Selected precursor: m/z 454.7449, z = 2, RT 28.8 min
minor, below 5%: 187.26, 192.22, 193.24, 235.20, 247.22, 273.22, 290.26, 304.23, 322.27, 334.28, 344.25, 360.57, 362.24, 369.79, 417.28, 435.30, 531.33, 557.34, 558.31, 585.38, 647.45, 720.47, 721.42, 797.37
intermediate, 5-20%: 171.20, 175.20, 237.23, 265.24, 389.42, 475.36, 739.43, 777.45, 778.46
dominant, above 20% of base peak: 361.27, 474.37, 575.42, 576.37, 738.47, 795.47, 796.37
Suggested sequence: LGYTLADR
Confidence: 99%
Alternatives: none
Theoretical neutral mass: 907.4763 Da
Share of listed intensity explained: 89%
Backbone bonds with an ion: 7 of 7
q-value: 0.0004
Marked peaks: b2 171.20, y1 175.20, y2-NH3 273.22, y2 290.26, b3 334.28, y3-NH3 344.25, y3 361.27, y3 M+1 362.24, y6^2+ 369.79, y7-H2O^2+ 389.42, b4-H2O 417.28, b4 435.30, y4 474.37, y4 M+1 475.36, y5-H2O 557.34, y5 575.42, y5 M+1 576.37, y6-H2O 720.47, y6 738.47, y6 M+1 739.43, y7-H2O 777.45, y7 795.47, y7 M+1 796.37

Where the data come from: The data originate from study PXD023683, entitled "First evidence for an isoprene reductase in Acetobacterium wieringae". Sample conditions: organism: enrichment culture (Acetobacterium wieringae and Comamonas sp.); material: cells; medium: H2/bicarbonate minimal medium; treatment: no isoprene; time: 10 days. Peptides were produced with trypsin as the protease. Recorded with HCD fragmentation (instrument: Orbitrap Fusion Lumos). Fragment masses are of low resolution, good to about 0.5 m/z.